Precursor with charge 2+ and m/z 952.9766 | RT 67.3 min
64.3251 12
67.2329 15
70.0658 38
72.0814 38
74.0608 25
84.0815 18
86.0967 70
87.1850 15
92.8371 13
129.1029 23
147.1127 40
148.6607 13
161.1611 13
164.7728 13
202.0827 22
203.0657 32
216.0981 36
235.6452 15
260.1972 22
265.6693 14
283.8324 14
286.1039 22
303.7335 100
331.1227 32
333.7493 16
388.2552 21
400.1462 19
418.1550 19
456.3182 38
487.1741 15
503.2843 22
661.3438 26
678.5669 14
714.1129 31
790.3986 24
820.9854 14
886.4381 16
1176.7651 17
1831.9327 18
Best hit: SDTNSELLAALESADQIK
Reliability: 90%
Formula: C79H133N21O33
Calculated mass: 1903.9375 Da
Intensity explained: 46%
Cleavages seen: 8 of 17
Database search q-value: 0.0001
Stretches of unproven order: S1-D2, T3-N4, S5-L11, S13-A14
Fragment matches: 74.0608: Imm-T, 84.0815: Imm-K-NH3, 86.0967: Imm-L/I, 129.1029: y1-H2O+, 147.1127: y1+, 203.0657: b2+, 260.1972: y2+, 286.1039: b3-H2O+, 331.1227: int. DTN, 388.2552: y3+, 400.1462: b4-H2O+, 418.1550: b4+, 487.1741: b5-H2O+, 503.2843: y4+, 661.3438: y6+, 790.3986: y7+, 886.4381: y8-NH3+

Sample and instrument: The sample originates from Fructobacillus tropaeoli. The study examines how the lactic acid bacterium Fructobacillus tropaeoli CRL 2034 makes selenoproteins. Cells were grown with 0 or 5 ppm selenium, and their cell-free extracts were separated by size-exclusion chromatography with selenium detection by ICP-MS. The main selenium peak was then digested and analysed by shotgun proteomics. Sample details: strain: CRL 2034; material: cell-free extract; medium: MRSf; time: 24 h growth; extract: size-exclusion chromatography selenium peak fraction, trypsin digest. The peptides come from proteins digested with trypsin. The measurements used Q Exactive HF as the mass spectrometer and HCD for fragmentation.